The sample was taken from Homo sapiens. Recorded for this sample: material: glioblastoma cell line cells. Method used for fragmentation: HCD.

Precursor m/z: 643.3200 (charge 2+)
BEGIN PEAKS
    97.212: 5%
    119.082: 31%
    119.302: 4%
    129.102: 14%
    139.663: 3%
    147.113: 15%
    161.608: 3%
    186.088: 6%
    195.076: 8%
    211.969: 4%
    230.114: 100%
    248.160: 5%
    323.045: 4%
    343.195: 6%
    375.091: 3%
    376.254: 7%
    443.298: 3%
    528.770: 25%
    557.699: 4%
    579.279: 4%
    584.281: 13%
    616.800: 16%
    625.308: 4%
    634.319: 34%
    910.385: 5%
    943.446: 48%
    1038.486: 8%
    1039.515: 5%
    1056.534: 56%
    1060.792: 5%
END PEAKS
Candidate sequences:
1) TQLGEDHEKTK [0.90]
Mods: none
Elemental formula: C53H88N16O21
Precursor error: -4.3 ppm
Matched intensity: 76%
Cleavages seen: 5 of 10
Protein: Clustered mitochondria protein homolog (CLUH, O75153)
Residues: 1178-1188
Species: Homo sapiens
Observed mass: 1284.625 Da
Residues whose order the peaks leave open: T1-Q2, G4-E8
Annotated peaks:
m/z 230.114: b2
m/z 1056.534: y9
m/z 943.446: y8
m/z 634.319: parent-H2O 2+
m/z 528.770: y9 2+
m/z 147.113: y1
m/z 129.102: y1-H2O
m/z 584.281: y10-NH3 2+
m/z 1038.486: b9
m/z 376.254: y3
m/z 343.195: b3
m/z 248.160: y2
m/z 910.385: b8
m/z 1039.515: y9-NH3